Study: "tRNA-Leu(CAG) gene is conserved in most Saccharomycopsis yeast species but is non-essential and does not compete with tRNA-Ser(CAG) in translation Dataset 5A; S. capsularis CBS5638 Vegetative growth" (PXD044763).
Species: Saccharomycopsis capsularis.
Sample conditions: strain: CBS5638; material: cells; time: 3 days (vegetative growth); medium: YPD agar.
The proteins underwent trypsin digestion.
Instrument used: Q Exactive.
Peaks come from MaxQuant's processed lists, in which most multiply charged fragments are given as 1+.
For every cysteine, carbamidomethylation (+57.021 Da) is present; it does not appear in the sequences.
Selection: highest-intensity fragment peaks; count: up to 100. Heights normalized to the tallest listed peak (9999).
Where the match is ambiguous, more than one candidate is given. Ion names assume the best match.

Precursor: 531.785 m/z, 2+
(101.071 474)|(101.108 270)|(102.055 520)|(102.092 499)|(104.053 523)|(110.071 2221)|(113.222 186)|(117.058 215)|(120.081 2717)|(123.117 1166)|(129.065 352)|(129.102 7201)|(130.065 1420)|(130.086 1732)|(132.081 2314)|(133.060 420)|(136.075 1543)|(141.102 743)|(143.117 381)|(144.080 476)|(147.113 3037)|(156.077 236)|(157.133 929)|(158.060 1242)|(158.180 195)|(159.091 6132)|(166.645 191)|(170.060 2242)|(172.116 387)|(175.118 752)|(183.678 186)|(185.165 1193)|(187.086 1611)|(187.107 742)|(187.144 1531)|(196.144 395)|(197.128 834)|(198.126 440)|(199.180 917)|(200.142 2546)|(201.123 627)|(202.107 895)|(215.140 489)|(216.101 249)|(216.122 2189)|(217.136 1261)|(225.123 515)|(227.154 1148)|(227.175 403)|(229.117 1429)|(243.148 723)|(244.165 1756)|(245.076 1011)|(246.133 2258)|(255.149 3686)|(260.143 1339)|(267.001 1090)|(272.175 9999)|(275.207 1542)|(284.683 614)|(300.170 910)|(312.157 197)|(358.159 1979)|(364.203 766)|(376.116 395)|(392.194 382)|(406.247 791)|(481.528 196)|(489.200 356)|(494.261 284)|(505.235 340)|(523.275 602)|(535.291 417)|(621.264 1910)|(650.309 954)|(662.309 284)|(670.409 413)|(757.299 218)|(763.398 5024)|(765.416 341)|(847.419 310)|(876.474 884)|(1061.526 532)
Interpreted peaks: {"y1 +K": 147.113, "y2 +K": 275.207, "y3 +M": 406.247, "y4 +E": 535.291, "y5 +D": 650.309, "y6 +I": 763.398, "b2 +WI": 300.170, "y1-H2O": 129.102, "y1-NH3": 130.086, "a2": 272.175, "parent-NH3++": 523.275, "internal-IDE": 358.159, "internal-DEM": 376.116, "internal-IDEM": 489.200, "imm. K": 101.108, "imm. E": 102.055, "imm. M": 104.053, "imm. W": 159.091}
Peptide: WIIDEMKK - firm
PTMs: none